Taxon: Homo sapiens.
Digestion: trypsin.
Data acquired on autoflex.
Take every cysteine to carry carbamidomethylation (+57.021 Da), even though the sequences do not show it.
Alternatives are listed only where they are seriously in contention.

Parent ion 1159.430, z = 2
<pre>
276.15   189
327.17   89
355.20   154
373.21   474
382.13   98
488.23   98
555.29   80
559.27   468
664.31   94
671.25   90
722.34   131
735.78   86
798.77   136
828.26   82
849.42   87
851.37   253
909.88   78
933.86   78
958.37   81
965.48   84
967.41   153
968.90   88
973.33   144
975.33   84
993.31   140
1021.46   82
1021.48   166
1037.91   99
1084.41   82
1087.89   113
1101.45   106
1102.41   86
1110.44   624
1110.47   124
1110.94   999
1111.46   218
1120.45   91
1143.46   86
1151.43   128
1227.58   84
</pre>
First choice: (+42.01)-MDDDSYSHHS(+79.97)GLEYADPEK (medium, 80%) / (+42.01)-MDDDSYS(+79.97)HHSGLEYADPEK (very low, 5%)
These differ only in where the modification sits.
Organism: Homo sapiens | Neutral mass: 2316.845 Da
Fragment annotation, assuming the first: [(276.15, "y2+"), (355.20, "y3-H2O+"), (373.21, "y3+"), (488.23, "y4+"), (559.27, "y5+"), (722.34, "y6+"), (798.77, "b13++"), (851.37, "y7+"), (973.33, "b16++"), (975.33, "b8-H2O+"), (993.31, "b8+"), (1021.48, "y9+"), (1110.44, "p-H3PO4++"), (1110.94, "p-H3PO4++ M+1"), (1227.58, "y11-H3PO4+")]